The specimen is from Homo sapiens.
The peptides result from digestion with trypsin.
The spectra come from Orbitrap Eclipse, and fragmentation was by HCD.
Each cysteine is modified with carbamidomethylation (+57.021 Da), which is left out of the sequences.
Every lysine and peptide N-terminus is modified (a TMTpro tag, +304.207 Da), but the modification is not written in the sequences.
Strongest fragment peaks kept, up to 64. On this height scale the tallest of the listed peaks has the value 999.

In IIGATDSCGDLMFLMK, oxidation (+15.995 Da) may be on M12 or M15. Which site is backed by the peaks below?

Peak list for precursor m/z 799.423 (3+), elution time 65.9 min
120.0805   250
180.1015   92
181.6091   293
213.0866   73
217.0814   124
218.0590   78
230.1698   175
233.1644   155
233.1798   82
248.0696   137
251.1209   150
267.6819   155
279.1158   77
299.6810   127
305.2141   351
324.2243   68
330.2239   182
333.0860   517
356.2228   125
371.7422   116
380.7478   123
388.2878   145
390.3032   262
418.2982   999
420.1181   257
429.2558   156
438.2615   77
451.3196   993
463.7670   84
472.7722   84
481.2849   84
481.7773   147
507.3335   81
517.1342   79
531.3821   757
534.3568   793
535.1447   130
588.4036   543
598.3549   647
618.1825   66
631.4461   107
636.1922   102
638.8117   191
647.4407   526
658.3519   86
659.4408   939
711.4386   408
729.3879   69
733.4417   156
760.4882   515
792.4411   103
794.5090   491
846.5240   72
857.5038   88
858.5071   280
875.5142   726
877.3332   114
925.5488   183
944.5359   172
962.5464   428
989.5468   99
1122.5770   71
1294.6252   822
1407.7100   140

y(2) at 598.3549, y(3) at 711.4386 and y(4) at 858.5071: consistent with M15, not with M12. Site = M15; peptide = IIGATDSCGDLMFLM[+15.9949]K.

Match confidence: confident, 99%
Peak assignments:
- b(1), 418.2982
- y(1), 451.3196
- b(4), 659.4408
- b(10), 1294.6252
- y(2)-CH4SO, 534.3568
- b(2), 531.3821
- b(6), 875.5142
- y(2), 598.3549
- b(3), 588.4036
- y(3)-CH4SO, 647.4407
- internal CGD, 333.0860
- b(5), 760.4882
- y(4)-CH4SO, 794.5090
- b(7), 962.5464
- y(3), 711.4386
- cleaved tag, 305.2141
- y(4), 858.5071
- a(1), 390.3032
- internal DSCG, 420.1181
- F immonium, 120.0805
- y(5)-CH4SO, 925.5488
- b(7)-H2O, 944.5359
- y(2)-CH4SO²⁺, 267.6819
- internal MF-CO, 251.1209
- b(11), 1407.7100
- internal SC, 248.0696
- y(2)²⁺, 299.6810
- y(3)²⁺, 356.2228
- internal TD, 217.0814
- a(4), 631.4461
- y(5), 989.5468
- b(6)-H2O, 857.5038
- internal CG, 218.0590
- internal MF, 279.1158
- b(8), 1122.5770
- y(3)-CH4SO²⁺, 324.2243